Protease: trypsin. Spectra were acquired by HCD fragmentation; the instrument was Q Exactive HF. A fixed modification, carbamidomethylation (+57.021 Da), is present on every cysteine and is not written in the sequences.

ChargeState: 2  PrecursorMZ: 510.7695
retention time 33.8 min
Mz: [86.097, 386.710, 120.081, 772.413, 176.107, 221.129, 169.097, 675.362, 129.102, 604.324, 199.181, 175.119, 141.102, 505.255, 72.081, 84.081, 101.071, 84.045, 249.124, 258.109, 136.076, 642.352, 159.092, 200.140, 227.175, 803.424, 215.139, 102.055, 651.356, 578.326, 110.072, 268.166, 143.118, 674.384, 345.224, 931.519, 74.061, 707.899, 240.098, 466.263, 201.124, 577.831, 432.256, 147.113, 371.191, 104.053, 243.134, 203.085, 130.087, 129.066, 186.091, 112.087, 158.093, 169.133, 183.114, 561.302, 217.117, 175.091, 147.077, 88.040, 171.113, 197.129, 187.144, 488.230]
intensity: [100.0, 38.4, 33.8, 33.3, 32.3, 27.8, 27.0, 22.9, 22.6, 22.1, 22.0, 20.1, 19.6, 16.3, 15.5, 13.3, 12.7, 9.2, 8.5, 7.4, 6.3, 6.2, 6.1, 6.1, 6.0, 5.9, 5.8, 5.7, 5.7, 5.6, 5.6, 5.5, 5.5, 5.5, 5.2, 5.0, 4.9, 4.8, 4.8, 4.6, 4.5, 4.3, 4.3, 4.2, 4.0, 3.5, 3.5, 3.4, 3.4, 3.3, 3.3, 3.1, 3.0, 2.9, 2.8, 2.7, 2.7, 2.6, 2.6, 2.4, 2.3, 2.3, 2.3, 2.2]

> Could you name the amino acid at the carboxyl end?
Arginine (R).

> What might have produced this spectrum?
#1 FTPAVCGLR (confident, 99%)

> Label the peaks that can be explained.
imm(L/I)	86.097
y7++	386.710
imm(F)	120.081
y7	772.413
a2	221.129
PA internal	169.097
y6	675.362
y5	604.324
y1	175.119
PA-CO internal	141.102
y4	505.255
imm(V)	72.081
b2	249.124
PAV internal	268.166
AV-CO internal	143.118
y3	345.224
imm(T)	74.061
imm(R-NH3)	112.087
y1-NH3	158.093
AV internal	171.113
y4-NH3	488.230
Further peaks fit a co-eluting peptide: LLEQIKELEKER [z=3] - b2 227.175, y3 432.256, y4 561.302, y5 674.384, y6 803.424, y7 931.519